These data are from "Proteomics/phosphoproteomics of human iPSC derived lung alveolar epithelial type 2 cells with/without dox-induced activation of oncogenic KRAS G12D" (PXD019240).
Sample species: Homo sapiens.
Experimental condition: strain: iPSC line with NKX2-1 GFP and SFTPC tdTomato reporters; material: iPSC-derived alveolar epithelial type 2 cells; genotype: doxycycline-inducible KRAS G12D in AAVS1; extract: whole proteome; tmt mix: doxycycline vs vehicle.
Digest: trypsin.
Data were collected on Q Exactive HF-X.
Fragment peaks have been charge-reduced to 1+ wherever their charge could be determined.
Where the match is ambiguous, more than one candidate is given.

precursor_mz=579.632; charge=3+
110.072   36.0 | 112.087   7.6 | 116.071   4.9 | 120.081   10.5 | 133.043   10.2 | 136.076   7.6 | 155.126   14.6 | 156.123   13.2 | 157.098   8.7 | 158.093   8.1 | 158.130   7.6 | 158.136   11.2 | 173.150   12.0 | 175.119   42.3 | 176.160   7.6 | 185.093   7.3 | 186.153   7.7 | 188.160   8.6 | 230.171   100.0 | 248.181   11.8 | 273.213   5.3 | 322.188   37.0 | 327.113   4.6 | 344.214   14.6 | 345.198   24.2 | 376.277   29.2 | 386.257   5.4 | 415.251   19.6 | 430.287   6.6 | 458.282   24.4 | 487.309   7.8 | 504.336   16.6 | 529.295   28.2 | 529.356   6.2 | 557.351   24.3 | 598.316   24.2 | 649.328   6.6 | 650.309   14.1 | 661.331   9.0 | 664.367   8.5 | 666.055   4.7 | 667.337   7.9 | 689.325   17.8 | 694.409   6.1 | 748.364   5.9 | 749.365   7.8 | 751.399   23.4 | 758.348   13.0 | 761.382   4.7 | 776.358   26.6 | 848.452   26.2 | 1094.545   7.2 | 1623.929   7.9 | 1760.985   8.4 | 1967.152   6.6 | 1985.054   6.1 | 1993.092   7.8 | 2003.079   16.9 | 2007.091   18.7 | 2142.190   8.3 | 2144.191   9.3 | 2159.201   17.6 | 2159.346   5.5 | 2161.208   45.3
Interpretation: [TMT6plex]-NANC[Carbamidomethyl]SLPSC[Carbamidomethyl]QK[TMT6plex], secure
Modified residues: a TMT 6/10/11-plex tag on the N-terminus, carbamidomethylation on C4, carbamidomethylation on C9 and a TMT 6/10/11-plex tag on K11
Molecular formula: C65[13C]8H123N19[15N]2O23S2
Monoisotopic mass: 1735.8751 Da
Explained intensity: 37%
Marked peaks: 133.043 (imm. C(cam)), 230.171 (cleaved tag), 344.214 (b1+), 376.277 (y1+), 415.251 (b2+), 487.309 (y2-NH3+), 504.336 (y2+), 529.295 (b3+), 661.331 (a4+), 664.367 (y3+), 689.325 (b4+), 748.364 (a5+), 751.399 (y4+), 758.348 (b5-H2O+), 776.358 (b5+), 848.452 (y5+)